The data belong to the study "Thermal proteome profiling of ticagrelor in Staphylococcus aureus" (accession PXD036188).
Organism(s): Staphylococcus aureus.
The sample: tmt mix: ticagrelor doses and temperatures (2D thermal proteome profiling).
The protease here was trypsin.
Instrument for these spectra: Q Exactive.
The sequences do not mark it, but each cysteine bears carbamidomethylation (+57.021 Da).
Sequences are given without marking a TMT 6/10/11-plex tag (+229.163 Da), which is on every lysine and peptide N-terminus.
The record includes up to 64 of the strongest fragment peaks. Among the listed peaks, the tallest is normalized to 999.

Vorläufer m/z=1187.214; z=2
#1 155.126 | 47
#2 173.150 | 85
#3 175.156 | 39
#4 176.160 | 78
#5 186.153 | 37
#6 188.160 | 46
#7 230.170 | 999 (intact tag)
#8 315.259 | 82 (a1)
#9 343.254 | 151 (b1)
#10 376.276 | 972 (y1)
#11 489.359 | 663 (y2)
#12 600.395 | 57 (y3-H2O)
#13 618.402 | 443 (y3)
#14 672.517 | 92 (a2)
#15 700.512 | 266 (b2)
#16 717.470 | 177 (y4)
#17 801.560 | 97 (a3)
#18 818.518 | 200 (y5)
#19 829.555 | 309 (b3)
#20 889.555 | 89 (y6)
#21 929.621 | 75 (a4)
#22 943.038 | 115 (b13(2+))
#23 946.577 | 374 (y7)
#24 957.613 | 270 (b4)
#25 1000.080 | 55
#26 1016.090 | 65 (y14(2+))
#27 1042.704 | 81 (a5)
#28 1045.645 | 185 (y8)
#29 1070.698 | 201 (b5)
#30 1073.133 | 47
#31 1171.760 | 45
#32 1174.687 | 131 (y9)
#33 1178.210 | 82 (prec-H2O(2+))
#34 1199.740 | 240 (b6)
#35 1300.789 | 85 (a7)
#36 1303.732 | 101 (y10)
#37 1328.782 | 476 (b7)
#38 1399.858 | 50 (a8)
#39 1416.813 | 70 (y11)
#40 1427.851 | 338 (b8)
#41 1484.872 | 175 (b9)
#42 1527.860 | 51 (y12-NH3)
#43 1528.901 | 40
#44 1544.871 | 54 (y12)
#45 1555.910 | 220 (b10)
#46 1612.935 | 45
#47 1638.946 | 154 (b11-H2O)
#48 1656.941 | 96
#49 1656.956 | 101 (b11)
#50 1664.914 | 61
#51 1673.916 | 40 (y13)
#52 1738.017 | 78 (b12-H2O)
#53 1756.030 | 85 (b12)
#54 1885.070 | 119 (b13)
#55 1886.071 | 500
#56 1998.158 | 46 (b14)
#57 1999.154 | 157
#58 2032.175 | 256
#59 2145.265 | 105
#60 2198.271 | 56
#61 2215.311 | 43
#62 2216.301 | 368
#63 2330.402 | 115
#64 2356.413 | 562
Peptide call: LKEQLEEVGATVELK
Confidence: 0.99
Close rivals: nothing close
Modifications: only the fixed ones | Chemical formula: C98[13C]12H188N21[15N]3O32 | Theoretical neutral mass: 2372.4135 Da | Matched intensity: 75% | Cleavages seen: 14 of 14 | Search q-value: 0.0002 | Protein: Large ribosomal subunit protein bL12 (rplL, P66061) | Order taken from the database: none